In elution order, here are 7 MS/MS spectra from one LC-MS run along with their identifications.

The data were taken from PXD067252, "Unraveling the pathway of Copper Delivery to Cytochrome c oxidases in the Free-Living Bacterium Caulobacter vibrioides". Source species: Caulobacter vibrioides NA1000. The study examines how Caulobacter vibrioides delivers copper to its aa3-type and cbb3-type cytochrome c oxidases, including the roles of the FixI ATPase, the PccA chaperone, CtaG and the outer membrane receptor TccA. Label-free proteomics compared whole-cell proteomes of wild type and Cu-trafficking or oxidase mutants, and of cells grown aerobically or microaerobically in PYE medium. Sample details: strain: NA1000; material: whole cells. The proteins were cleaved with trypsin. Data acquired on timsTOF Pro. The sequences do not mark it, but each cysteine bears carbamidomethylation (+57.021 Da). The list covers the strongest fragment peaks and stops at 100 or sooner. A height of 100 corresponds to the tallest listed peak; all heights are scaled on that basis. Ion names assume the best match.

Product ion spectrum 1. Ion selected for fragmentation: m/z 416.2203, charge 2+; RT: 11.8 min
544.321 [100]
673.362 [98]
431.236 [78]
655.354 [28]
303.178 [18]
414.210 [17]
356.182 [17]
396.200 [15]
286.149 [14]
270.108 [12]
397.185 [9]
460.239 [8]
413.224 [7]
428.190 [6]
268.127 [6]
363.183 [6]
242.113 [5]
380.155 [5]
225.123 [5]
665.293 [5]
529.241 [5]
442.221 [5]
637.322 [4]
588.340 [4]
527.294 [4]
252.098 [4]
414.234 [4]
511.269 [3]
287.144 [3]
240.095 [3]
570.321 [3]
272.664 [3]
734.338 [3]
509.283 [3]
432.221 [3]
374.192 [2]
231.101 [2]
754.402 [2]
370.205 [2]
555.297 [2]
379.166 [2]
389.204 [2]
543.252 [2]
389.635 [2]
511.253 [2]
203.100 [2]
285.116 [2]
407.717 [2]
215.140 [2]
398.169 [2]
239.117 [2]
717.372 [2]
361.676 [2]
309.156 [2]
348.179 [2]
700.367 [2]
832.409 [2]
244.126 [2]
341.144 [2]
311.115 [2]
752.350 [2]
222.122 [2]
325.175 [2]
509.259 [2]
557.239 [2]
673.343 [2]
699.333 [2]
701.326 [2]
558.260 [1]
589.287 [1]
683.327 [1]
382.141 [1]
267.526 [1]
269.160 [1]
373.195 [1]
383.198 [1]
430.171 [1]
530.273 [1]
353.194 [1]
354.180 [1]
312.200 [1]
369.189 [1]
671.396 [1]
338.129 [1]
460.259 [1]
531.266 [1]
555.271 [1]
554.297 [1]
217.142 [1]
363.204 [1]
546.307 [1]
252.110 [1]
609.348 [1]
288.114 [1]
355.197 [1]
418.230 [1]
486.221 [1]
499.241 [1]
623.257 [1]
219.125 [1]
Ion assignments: 303.178: y2, 431.236: y3, 544.321: y4, 272.664: y4^2, 673.362: y5, 286.149: y2-NH3, 413.224: y3-H2O, 414.210: y3-NH3, 527.294: y4-NH3, 655.354: y5-H2O, 270.108: b3-H2O, 511.253: b5-H2O
Candidate sequences: {"GTEIQQR": "very strong"}

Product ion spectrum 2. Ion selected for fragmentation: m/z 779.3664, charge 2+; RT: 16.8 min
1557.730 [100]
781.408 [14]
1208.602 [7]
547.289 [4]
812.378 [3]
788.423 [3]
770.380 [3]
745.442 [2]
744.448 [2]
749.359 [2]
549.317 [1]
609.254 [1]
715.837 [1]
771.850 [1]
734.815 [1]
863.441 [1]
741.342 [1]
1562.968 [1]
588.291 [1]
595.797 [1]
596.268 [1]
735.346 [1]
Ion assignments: 596.268: y4, 547.289: y8^2, 1208.602: y9, 735.346: y5-NH3, 863.441: y6-NH3, 595.797: y9-H2O^2, 1557.730: precursor
Candidate sequences: {"AYDDNVKREYER": "strong"}

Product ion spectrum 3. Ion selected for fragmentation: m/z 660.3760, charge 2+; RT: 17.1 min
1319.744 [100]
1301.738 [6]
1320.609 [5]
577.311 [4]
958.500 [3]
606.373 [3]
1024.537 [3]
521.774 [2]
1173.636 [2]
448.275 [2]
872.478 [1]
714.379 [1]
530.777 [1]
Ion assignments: 448.275: y4, 577.311: y5, 714.379: y6, 606.373: b6, 872.478: b8, 530.777: b10^2, 1173.636: b11, 521.774: b10-H2O^2, 1319.744: precursor
Candidate sequences: {"RAPPIAHESTLK": "strong"}

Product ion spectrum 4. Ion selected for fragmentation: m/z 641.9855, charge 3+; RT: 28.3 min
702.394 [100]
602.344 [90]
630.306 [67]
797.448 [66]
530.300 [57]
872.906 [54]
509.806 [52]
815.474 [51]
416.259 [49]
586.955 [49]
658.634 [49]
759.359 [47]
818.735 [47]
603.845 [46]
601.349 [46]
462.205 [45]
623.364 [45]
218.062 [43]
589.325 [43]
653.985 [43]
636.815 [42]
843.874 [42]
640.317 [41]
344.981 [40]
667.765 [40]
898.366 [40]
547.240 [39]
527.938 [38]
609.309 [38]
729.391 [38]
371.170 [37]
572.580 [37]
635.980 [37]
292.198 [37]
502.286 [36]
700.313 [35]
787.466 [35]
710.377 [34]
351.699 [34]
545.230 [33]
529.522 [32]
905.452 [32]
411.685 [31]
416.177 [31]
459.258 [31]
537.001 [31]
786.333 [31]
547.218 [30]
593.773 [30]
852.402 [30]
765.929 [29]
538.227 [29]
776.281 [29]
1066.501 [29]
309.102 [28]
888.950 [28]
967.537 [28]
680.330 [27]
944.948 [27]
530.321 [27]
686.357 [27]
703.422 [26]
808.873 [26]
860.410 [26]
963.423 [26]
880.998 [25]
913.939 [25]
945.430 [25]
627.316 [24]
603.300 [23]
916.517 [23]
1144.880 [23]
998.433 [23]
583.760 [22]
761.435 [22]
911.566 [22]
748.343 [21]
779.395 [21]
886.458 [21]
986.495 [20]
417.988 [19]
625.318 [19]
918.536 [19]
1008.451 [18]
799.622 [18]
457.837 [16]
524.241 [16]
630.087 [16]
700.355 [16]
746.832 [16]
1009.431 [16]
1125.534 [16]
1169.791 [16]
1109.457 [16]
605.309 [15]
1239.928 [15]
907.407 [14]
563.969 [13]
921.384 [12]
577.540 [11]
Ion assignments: 416.259: y4, 530.300: y5, 601.349: y6, 702.394: y7, 351.699: y7^2, 815.474: y8, 916.517: y9, 502.286: y10^2, 603.300: b6, 921.384: b9, 1109.457: b11, 797.448: y8-H2O, 609.309: y12-NH3^2, 635.980: precursor-H2O^3
Candidate sequences: {"TKGCVGSCASTLTANLGAR": "strong"}

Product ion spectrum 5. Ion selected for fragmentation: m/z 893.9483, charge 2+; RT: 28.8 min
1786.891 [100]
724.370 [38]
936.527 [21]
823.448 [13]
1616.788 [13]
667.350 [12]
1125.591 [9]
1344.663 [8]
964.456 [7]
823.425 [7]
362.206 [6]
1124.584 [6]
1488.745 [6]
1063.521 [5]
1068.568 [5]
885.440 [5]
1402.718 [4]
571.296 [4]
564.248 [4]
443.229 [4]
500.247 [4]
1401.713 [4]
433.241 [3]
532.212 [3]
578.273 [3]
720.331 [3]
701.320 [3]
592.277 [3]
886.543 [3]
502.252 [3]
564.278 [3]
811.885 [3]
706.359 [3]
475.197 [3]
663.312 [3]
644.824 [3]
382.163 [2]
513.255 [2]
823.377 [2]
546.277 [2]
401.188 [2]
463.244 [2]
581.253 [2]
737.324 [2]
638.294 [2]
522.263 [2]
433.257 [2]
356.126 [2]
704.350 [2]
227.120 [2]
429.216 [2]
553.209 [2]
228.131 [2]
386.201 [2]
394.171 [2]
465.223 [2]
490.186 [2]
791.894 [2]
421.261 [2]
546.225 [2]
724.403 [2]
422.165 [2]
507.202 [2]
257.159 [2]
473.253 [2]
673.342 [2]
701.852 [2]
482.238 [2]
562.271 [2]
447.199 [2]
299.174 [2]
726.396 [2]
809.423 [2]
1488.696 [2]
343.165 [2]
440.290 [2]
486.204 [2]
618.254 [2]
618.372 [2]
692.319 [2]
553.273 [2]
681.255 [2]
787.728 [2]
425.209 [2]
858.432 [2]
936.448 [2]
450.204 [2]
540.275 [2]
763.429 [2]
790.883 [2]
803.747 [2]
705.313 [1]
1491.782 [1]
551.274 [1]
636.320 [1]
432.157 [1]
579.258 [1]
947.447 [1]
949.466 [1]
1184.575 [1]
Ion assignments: 362.206: y3, 433.241: y4, 667.350: y6, 724.370: y7, 823.448: y8, 936.527: y9, 1124.584: y11, 1344.663: y13, 1401.713: y14, 1488.745: y15, 1616.788: y17, 858.432: y18^2, 228.131: b3, 299.174: b4, 386.201: b5, 443.229: b6, 500.247: b7, 663.312: b8, 720.331: b9, 964.456: b11, 1063.521: b12, 257.159: y2-H2O, 553.273: y5-NH3, 706.359: y7-H2O, 425.209: b6-H2O, 482.238: b7-H2O, 704.350: b16-H2O^2, 811.885: b18-H2O^2, 885.440: precursor-NH3^2, 1786.891: precursor, 1402.718: y14+i
Candidate sequences: {"AVGASGGYGMLVGPHASQK": "very strong"}

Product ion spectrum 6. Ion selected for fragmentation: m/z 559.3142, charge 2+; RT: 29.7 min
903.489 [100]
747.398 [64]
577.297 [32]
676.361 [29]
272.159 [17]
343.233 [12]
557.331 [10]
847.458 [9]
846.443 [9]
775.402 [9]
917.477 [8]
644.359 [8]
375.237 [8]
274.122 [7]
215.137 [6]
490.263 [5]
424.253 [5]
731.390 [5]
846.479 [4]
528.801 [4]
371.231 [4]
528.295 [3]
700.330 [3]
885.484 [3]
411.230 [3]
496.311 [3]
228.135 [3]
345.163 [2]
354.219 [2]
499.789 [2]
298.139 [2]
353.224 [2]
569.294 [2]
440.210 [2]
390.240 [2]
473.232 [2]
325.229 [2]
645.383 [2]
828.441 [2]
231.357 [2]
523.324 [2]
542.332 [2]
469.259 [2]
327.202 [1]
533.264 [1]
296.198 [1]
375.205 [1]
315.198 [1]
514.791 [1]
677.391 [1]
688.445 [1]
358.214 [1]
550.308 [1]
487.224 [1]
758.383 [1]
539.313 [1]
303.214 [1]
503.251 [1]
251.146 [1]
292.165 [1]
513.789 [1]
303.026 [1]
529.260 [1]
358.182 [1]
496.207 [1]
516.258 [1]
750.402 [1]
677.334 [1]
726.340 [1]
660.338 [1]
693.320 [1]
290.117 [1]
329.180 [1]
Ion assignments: 375.237: y3, 490.263: y4, 577.297: y5, 676.361: y6, 747.398: y7, 846.479: y8, 903.489: y9, 215.137: b2, 272.159: b3, 371.231: b4, 358.214: y3-NH3, 473.232: y4-NH3, 828.441: y8-H2O, 885.484: y9-H2O, 499.789: y10-H2O^2, 353.224: b4-H2O, 424.253: b5-H2O, 523.324: b6-H2O, 343.233: a4, 550.308: precursor-H2O^2, 228.135: int GVA, 327.202: int GVAV
Candidate sequences: {"TIGVAVSDVTR": "very strong"}
Probable co-eluting peptide: AMAAMSPAELK [z=2] - 274.122: b3, 557.331: y5, 644.359: y6, 775.402: y7, 846.443: y8, 917.477: y9

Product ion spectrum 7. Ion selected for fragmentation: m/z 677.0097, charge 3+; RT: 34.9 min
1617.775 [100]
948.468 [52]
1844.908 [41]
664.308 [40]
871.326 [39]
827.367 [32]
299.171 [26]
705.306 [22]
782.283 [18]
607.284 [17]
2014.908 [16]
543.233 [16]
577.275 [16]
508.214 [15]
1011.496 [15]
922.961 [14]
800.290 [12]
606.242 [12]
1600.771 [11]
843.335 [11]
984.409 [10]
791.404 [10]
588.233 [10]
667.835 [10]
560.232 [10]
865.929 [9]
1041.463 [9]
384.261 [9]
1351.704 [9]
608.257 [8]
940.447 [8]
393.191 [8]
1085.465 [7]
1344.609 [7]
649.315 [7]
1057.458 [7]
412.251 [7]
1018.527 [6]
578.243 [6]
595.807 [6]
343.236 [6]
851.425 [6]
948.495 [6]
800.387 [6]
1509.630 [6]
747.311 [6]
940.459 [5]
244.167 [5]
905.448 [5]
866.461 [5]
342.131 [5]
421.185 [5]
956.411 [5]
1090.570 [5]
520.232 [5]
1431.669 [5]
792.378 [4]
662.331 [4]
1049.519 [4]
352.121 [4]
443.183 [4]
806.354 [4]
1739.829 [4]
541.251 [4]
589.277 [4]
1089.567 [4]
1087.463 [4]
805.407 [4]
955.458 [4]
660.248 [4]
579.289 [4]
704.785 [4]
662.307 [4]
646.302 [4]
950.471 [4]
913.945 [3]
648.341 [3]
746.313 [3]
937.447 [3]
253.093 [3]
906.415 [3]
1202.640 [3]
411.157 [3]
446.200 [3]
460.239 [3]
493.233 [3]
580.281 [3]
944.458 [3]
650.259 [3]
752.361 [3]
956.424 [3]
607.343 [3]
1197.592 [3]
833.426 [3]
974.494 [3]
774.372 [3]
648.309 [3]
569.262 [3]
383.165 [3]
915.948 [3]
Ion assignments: 577.275: y6, 664.308: y7, 827.367: y8, 940.459: y9, 1011.496: y10, 1197.592: y12, 667.835: y13^2, 1617.775: y16, 865.929: y17^2, 1844.908: y18, 922.961: y18^2, 299.171: b3, 412.251: b4, 460.239: b9^2, 1018.527: b10, 1089.567: b11, 1202.640: b12, 646.302: y7-H2O, 1431.669: y14-H2O, 752.361: y15-NH3^2, 1600.771: y16-NH3, 800.387: y16-H2O^2, 913.945: y18-H2O^2, 384.261: a4, 421.185: int PADH, 508.214: int PADHS, 607.284: int PADHSV, 1090.570: b11+i
Candidate sequences: {"ALNIPADHSVALYSGNMAGK": "very strong"}